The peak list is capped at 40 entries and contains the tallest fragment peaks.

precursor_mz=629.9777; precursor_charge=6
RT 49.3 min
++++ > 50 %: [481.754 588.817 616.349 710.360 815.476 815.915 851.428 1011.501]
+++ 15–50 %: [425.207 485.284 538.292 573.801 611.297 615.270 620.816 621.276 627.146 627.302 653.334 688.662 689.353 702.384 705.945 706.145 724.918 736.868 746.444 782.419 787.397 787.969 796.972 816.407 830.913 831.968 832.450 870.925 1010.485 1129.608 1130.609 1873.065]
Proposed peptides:
1. LHTFESHKDEIFQVHWSPHNETILASSGTDRR | fairly high, 90%
Molecular formula: C166H248N50O52; Calculated monoisotopic mass: 3773.8299 Da; Error: -1.9 ppm; Backbone bonds with an ion: 8 of 31; Species: Homo sapiens; Precursor neutral mass: 3773.823 Da
Fragment ions:
mz,ion
588.817,y11(2+)
481.754,y9(2+)
710.360,y13(2+)
538.292,y10(2+)
653.334,y12(2+)
627.146,prec-NH3(6+)
425.207,y8(2+)
870.925,y16(2+)
688.662,y18(3+)

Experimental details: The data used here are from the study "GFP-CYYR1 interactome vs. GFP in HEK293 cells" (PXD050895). In terms of species, the sample is from Homo sapiens. Sample conditions: strain: HEK293; material: cell lysate; extract: GFP-Trap affinity pull-down. The proteins were cleaved with trypsin. Spectra from Q Exactive HF-X, fragmentation method HCD.